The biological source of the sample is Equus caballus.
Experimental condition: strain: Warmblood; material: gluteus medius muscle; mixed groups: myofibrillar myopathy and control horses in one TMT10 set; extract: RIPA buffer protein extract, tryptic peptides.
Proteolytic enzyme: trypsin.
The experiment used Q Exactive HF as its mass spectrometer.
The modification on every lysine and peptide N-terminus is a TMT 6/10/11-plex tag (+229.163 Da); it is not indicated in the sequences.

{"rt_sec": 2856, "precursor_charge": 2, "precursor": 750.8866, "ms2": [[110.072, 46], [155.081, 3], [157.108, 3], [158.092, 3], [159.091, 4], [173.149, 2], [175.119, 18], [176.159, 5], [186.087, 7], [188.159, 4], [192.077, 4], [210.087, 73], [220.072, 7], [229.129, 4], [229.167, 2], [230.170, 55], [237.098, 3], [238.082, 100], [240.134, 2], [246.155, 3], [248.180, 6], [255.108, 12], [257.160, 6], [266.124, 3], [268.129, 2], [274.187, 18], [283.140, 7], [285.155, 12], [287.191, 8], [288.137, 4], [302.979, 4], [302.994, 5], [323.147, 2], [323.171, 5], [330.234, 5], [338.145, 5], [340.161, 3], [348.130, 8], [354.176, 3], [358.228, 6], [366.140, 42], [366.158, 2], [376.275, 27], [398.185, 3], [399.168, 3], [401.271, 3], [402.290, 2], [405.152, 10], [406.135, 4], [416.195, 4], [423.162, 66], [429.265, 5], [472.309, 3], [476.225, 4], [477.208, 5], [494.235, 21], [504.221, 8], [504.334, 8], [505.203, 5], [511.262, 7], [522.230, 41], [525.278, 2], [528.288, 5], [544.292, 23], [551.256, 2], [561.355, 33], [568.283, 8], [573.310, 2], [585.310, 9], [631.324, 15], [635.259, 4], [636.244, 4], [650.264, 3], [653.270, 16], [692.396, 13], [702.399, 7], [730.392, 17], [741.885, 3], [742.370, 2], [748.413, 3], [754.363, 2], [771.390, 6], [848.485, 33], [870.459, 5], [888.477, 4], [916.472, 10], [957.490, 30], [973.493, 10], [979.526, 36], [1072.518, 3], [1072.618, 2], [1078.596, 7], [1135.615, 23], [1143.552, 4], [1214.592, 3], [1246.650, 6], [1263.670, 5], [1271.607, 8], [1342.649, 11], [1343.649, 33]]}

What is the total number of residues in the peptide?
13 amino acid residues.

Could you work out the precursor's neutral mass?
A neutral mass of 1499.759 Da follows from (m/z − 1.00728) × 2.

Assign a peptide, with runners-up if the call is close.
GAADSVWGPGQAR
Chance of being right: 0.99

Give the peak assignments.
230.170 (intact tag), 957.490 (y9), 544.292 (b4), 175.119 (y1), 730.392 (b6), 631.324 (b5), 916.472 (b7), 973.493 (b8), 585.310 (y6), 568.283 (y6-NH3), 287.191 (b1), 702.399 (a6), 511.262 (y5-NH3), 771.390 (y7), 358.228 (b2), 429.265 (b3), 330.234 (a2), 528.288 (y5), 870.459 (y8), 1143.552 (y11), 229.129 (y2-NH3), 159.091 (imm(W)), 888.477 (a7), 741.885 (precursor-H2O++), 1072.518 (y10), 158.092 (y1-NH3), 1214.592 (y12), 401.271 (a3), 157.108 (y1-H2O), 246.155 (y2), 754.363 (y7-NH3)

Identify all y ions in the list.
y1, y2, y5, y6, y7, y8, y9, y10, y11 and y12.

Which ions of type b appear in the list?
b1, b2, b3, b4, b5, b6, b7 and b8.